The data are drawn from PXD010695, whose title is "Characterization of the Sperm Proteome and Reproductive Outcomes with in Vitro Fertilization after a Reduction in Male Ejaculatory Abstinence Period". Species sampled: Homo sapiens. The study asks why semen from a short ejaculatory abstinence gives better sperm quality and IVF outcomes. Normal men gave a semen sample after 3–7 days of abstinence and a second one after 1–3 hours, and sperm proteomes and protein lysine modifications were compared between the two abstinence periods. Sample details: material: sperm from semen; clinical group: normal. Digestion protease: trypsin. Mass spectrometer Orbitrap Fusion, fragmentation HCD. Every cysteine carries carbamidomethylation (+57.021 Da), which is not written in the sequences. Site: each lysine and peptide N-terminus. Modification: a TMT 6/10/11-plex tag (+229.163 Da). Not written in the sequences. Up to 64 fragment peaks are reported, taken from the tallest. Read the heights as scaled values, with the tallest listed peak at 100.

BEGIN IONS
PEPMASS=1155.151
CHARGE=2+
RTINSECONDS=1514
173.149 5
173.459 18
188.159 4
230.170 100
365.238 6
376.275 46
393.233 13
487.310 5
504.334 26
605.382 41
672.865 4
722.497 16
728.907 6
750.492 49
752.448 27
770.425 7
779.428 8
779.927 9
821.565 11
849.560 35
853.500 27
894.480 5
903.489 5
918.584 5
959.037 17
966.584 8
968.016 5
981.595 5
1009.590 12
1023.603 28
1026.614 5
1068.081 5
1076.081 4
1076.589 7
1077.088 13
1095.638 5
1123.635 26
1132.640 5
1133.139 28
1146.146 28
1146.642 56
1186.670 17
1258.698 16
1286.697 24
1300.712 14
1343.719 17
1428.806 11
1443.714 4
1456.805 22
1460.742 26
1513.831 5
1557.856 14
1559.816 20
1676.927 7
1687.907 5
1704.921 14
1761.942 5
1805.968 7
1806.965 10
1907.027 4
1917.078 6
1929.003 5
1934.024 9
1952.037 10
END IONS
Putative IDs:
1) YKVCNYGLTFTQK (very high)
Formula: C98[13C]12H172N21[15N]3O27S; Monoisotopic mass: 2308.2858 Da; Backbone bonds with an ion: 12 of 12; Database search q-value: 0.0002; Taxon: Homo sapiens; Measured neutral mass: 2308.287 Da; Order taken from the database: none
Peak assignments: 230.170 is tag ion, 1146.642 is parent-NH3²⁺, 750.492 is b2, 376.275 is y1, 605.382 is y3, 849.560 is b3, 1023.603 is y7, 1146.146 is parent-H2O²⁺, 853.500 is y5, 752.448 is y4, 1460.742 is y10, 504.334 is y2, 1123.635 is b5, 1286.697 is b6, 1456.805 is b8, 1559.816 is y11, 1343.719 is b7, 1186.670 is y8, 959.037 is y12²⁺, 1258.698 is a6, 722.497 is a2, 1704.921 is b10, 1557.856 is b9, 1300.712 is y9, 393.233 is b1, 1009.590 is b4, 821.565 is a3, 1428.806 is a8, 1806.965 is b11+i, 779.927 is b9²⁺+i, 1934.024 is b12, 779.428 is b9²⁺, 966.584 is y6, 1676.927 is a10, 1805.968 is b11, 770.425 is b9-H2O²⁺, 728.907 is b8²⁺, 1917.078 is y12, 365.238 is a1, 903.489 is b11²⁺, 894.480 is b11-H2O²⁺, 981.595 is a4, 1687.907 is b10-NH3, 487.310 is y2-NH3, 1095.638 is a5, 1443.714 is y10-NH3